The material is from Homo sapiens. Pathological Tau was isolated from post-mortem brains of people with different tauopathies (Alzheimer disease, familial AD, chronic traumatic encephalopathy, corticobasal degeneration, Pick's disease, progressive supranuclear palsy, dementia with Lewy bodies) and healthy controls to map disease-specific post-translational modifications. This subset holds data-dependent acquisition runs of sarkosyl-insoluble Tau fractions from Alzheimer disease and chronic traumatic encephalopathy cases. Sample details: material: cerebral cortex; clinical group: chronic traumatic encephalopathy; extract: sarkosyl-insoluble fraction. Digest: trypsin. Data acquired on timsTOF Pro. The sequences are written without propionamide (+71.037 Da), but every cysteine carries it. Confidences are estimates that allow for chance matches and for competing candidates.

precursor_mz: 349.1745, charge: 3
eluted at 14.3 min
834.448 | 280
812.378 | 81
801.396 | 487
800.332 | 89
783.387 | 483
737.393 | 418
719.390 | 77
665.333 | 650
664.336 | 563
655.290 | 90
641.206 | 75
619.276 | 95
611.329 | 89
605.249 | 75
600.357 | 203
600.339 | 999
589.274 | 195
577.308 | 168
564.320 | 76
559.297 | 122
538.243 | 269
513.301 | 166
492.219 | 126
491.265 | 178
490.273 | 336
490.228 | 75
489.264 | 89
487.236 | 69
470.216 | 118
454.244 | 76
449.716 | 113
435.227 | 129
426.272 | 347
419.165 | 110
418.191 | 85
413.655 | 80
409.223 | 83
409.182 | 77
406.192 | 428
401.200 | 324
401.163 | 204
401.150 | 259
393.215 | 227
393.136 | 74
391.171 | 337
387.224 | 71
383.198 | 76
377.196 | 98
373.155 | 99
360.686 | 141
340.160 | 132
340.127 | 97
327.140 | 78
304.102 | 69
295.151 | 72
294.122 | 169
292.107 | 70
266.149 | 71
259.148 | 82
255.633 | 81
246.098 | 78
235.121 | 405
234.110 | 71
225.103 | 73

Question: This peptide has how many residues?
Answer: Length: 9 residues.

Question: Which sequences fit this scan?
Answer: {"FPHSSPM[Oxidation]VK": 0.99}

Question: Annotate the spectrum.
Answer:
y6-CH4SO: 600.339
y6: 664.336
y7: 801.396
y7-H2O: 783.387
y7-CH4SO: 737.393
y4-CH4SO: 426.272
y4: 490.273
y7²⁺: 401.200
y8-CH4SO: 834.448
b5-H2O: 538.243
y3: 393.215
y5: 577.308
y5-CH4SO: 513.301
y5-H2O: 559.297
b7: 800.332
int(PHSS): 409.182

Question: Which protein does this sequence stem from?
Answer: Diacylglycerol kinase beta (DGKB, Q9Y6T7), residues 91 to 99.